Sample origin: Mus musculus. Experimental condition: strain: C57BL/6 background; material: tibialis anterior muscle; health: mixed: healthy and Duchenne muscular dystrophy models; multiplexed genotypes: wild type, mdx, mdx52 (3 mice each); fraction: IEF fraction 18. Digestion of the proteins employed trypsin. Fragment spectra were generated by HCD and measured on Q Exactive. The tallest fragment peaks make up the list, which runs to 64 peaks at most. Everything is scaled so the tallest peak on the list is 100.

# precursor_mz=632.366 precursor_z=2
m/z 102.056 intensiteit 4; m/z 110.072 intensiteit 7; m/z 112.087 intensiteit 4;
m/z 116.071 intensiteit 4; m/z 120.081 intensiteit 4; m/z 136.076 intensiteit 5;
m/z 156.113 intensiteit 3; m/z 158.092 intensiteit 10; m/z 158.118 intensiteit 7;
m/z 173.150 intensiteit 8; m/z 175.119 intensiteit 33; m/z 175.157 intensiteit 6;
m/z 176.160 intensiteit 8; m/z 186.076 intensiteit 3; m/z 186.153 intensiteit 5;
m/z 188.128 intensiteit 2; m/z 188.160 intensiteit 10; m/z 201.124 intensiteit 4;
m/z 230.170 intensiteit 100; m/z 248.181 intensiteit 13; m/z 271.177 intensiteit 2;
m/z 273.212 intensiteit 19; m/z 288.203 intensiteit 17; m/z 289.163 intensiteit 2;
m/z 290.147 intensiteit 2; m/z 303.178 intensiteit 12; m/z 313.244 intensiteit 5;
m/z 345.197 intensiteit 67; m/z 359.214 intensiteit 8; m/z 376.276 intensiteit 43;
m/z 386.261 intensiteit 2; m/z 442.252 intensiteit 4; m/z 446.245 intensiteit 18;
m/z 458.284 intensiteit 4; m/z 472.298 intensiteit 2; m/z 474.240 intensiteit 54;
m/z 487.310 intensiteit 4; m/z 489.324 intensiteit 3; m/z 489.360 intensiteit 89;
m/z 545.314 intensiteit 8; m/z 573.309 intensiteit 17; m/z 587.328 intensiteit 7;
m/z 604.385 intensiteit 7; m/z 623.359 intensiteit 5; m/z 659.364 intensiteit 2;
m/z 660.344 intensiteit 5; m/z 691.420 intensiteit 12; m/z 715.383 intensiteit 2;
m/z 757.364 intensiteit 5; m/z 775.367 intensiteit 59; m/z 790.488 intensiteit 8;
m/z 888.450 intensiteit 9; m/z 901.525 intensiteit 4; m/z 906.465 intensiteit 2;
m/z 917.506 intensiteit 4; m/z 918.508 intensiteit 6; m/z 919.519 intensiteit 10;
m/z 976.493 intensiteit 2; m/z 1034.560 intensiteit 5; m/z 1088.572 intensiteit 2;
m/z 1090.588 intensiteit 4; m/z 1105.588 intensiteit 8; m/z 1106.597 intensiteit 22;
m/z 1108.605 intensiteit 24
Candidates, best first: {"(+229.16)-DEVSDLK(+229.16)": "99%"}
Matched intensity: 61%
Bond coverage: 6 of 6
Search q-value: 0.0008
From protein: Nebulin (Neb, A0A571BF58)
Location: 6264-6270
Species: Mus musculus
Order not shown by the fragments: none
Ion assignments:
ion	m/z
imm. E	102.056
cleaved tag	230.170
b1	345.197
y1	376.276
a2	446.245
b2	474.240
y2	489.360
a3	545.314
b3	573.309
y3	604.385
precursor-18^2+	623.359
b4	660.344
y4	691.420
b5-18	757.364
b5	775.367
y5	790.488
b6	888.450
y6-18	901.525